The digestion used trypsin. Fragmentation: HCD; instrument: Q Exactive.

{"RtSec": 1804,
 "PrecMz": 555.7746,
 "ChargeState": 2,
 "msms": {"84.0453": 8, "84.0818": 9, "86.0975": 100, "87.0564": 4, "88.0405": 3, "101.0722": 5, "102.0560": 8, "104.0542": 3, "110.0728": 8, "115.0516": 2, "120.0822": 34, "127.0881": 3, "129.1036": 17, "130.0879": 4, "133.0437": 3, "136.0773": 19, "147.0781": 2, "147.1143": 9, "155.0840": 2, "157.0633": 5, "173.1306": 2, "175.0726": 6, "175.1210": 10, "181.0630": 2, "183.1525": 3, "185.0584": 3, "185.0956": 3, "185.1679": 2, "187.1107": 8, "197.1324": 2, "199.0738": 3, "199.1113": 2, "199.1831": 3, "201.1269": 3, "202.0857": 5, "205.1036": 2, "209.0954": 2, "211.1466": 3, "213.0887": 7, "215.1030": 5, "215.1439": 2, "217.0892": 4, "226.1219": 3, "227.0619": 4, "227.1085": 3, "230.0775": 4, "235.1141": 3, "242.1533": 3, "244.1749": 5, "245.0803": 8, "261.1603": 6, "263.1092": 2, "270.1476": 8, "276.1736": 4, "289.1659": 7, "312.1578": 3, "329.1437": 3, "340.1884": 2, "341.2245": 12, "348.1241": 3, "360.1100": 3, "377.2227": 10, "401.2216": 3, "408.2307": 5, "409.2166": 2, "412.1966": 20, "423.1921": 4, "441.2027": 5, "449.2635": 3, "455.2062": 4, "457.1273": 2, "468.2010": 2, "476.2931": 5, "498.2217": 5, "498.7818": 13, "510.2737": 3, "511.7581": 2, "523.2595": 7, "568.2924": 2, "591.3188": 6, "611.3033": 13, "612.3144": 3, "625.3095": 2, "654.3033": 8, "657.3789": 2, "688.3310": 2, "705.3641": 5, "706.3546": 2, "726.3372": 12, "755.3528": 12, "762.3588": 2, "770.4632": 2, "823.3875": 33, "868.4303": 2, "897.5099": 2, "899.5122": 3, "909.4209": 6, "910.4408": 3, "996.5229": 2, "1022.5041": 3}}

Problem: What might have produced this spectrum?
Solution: SSLPDIC[Carbamidomethyl]YR
Est. probability: 0.99

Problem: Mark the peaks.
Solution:
175.12 → y1
498.22 → y3
611.30 → y4
726.34 → y5
823.39 → y6
412.20 → y6++
175.07 → b2
157.06 → b2-H2O
270.15 → b3-H2O
755.35 → b7-H2O
147.08 → a2
86.10 → immonium L/I
88.04 → immonium D
133.04 → immonium C(cam)
136.08 → immonium Y

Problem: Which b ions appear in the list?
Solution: b2.

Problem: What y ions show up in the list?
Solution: y1, y3, y4, y5 and y6.

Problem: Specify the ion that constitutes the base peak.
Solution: m/z 86.0975 is identified as immonium L/I, representing the immonium ion of leucine or isoleucine.